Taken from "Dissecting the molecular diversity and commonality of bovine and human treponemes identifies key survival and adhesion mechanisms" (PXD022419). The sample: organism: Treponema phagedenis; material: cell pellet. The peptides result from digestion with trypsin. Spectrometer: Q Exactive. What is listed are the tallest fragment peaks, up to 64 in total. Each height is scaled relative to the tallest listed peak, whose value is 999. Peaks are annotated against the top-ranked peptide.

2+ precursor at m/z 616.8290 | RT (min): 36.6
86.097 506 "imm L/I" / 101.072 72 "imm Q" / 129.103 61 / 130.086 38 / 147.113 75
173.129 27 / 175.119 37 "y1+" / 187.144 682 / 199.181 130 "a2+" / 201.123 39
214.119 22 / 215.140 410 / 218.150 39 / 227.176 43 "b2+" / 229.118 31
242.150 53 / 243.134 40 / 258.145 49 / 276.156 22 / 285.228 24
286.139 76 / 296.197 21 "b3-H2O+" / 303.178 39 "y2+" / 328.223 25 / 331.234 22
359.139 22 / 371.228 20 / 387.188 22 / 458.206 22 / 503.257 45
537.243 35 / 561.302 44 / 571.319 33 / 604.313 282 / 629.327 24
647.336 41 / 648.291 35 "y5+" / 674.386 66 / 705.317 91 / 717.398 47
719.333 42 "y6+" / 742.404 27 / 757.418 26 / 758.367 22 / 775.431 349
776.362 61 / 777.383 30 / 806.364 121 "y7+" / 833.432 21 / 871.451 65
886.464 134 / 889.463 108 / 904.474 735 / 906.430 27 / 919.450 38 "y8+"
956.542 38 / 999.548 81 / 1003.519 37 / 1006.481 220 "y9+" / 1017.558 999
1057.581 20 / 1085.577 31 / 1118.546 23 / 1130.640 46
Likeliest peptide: IISLSASEEQR [99%]
PTMs: none
Calculated monoisotopic mass: 1231.6408 Da
Cleavages seen: 7 of 10
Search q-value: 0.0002
From protein: Tetratricopeptide repeat protein (FUT82_06530, A0A0B7GV15)
Residues: 214-224
Residues the ladder does not order: S7-E9
Probably mixed in: TLIETIREEK, charge 2, m/z 616.35; its peaks: y1+ 147.113, b2+ 215.140, y2+ 276.156, b3+ 328.223, y4+ 561.302, y5+ 674.386, y6+ 775.431, y7+ 904.474, b8+ 956.542, y8+ 1017.558, y9+ 1130.640